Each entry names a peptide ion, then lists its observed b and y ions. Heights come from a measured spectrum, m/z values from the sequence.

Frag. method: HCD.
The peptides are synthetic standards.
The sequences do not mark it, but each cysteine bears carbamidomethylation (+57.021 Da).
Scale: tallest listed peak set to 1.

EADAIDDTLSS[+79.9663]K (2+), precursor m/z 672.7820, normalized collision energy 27
<peaks>
147.11=0.06 y1
201.09=0.10 b2
314.11=0.05 y2
316.11=0.14 b3
387.15=0.22 b4
401.14=0.07 y3
500.24=0.04 b5
514.23=0.06 y4
615.27=0.13 y5
730.30=0.15 y6
845.33=1.00 y7
958.41=0.34 y8
1029.45=0.15 y9
1144.48=0.21 y10
</peaks>

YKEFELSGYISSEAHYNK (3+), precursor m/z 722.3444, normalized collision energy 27
<peaks>
147.11=0.19 y1
261.16=0.16 y2
292.17=0.43 b2
421.21=0.24 b3
424.22=0.18 y3
424.70=0.10 y7++
468.21=0.30 y8++
477.73=0.04 b8++
524.76=0.17 y9++
559.26=0.12 b9++
561.28=0.13 y4
568.28=0.08 b4
632.32=0.20 y5
634.80=0.05 y11++
659.32=0.06 b11++
678.31=0.25 y12++
697.32=0.15 b5
734.86=0.17 y13++
761.36=0.16 y6
799.38=0.18 y14++
810.40=0.13 b6
848.39=0.35 y7
871.41=0.06 b15++
872.91=0.35 y15++
897.44=0.06 b7
935.42=1.00 y8
937.43=0.68 y16++
952.94=0.07 b16++
954.46=0.24 b8
1001.48=0.06 y17++
1009.96=0.10 b17++
1048.51=0.31 y9
1117.52=0.62 b9
1230.60=0.05 b10
1268.59=0.11 y11
1355.62=0.07 y12
</peaks>

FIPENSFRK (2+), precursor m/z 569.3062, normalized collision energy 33
<peaks>
147.11=0.03 y1
261.16=0.06 b2
303.21=0.01 y2
390.70=0.02 y6++
439.23=1.00 y7++
450.28=0.01 y3
495.77=0.02 y8++
537.31=0.04 y4
651.36=0.26 y5
780.40=0.20 y6
877.45=0.83 y7
</peaks>